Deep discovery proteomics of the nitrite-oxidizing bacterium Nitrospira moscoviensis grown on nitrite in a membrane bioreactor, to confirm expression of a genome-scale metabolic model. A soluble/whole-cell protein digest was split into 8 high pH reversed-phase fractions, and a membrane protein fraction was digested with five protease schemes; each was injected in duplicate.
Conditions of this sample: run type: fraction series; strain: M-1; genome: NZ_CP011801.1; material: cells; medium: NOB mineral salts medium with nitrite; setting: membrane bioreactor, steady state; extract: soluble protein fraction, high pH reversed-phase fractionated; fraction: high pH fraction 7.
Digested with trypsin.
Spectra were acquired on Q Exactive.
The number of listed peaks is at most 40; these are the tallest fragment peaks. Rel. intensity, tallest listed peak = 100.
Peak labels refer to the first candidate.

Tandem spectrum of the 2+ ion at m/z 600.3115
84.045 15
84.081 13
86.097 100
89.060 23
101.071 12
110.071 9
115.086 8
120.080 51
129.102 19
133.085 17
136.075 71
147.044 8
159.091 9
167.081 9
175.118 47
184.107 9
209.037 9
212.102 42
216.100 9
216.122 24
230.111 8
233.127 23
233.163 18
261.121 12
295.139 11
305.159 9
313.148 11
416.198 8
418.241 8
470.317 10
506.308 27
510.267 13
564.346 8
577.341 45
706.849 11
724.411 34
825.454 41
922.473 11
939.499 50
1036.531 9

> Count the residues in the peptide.
Residue count: 10.

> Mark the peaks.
{"y1 +R": 175.118, "y4 +ALF": 506.308, "y5 +A": 577.341, "y6 +F": 724.411, "y7 +T": 825.454, "y8 +N": 939.499, "b2 +YP": 261.121, "y2-NH3": 305.159, "y3-NH3": 418.241, "y8-NH3": 922.473, "y9-NH3^2+": 510.267, "a2": 233.127, "internal-PN-CO": 184.107, "internal-PN": 212.102, "internal-PNT-H2O": 295.139, "internal-PNT": 313.148, "imm. L/I": 86.097, "imm. F": 120.080, "imm. Y": 136.075}

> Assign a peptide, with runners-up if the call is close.
YPNTFAALFR [confident]

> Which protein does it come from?
Putative nitrate ABC transporter, nitrate binding protein NrtA (NITMOv2_1271, A0A0K2GA00), residues 305 to 314.

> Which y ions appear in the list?
y1, y4, y5, y6, y7 and y8.

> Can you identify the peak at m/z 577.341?
The annotation at m/z 577.341 is y5, which stands for the last 5 residues (AALFR), charge 1+.